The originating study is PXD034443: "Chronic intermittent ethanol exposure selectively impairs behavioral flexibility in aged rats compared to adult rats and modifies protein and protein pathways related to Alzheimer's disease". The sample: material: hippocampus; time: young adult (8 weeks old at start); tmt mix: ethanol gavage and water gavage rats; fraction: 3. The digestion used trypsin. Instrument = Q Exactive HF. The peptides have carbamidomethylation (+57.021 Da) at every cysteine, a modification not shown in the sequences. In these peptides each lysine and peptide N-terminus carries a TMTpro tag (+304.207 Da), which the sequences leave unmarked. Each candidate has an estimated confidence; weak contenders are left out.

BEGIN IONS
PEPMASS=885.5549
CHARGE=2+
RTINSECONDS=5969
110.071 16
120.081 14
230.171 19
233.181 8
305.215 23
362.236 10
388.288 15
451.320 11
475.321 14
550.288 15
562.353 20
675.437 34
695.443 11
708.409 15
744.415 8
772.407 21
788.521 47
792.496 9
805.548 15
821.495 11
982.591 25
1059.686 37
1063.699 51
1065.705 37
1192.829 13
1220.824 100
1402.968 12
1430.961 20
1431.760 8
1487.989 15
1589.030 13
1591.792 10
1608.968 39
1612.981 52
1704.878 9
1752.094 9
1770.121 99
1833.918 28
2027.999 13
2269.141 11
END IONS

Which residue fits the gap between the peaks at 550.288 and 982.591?
Gap of 432.303 observed, consistent with residue mass 432.302 for lysine (K) with a TMTpro tag.

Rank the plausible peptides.
GLSLLKPLGTY
Assignment confidence: 99%
Alternative assignments: none in contention

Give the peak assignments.
305.215	cleaved tag
362.236	b1
475.321	b2
550.288	y5
562.353	b3
675.437	b4
788.521	b5
982.591	y6
1192.829	a6
1220.824	b6
1402.968	a8
1430.961	b8
1487.989	b9
1589.030	b10